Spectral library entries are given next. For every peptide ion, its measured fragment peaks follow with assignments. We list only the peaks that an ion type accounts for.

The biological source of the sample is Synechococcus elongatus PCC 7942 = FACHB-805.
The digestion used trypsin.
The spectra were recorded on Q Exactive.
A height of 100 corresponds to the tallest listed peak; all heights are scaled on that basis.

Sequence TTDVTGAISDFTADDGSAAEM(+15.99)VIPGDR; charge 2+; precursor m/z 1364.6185
159.076 3 internal TG
175.119 21 y1
185.092 6 b2-H2O
230.113 7 internal TGA
298.138 3 internal TDV-H2O
300.119 8 b3-H2O
316.150 4 internal TDV
318.129 12 b3
347.166 4 y3
399.187 4 b4-H2O
417.197 3 b4
427.193 7 y4-NH3
444.220 100 y4
557.303 12 y5
628.293 8 b7-H2O
646.303 8 b7
656.371 4 y6
739.407 4 y7-CH4SO
741.375 3 b8-H2O
803.404 4 y7
868.447 3 y8-CH4SO
1154.578 8 y12-CH4SO
1218.582 6 y12
1333.593 3 y13
1384.637 5 y14-CH4SO
1448.614 3 y14
1556.706 4 y16-CH4SO
1620.702 3 y16
Confidence in the match: 99%

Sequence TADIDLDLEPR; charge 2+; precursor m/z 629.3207
145.097 100 a2
173.092 66 b2
175.119 23 y1
201.123 53 internal DI-CO
229.118 20 internal DI
255.145 20 y2-NH3
272.171 80 y2
288.119 80 b3
344.145 15 internal DID
514.298 41 y4
742.409 31 y6
970.518 16 y8
1085.547 29 y9
Confidence in the match: 99%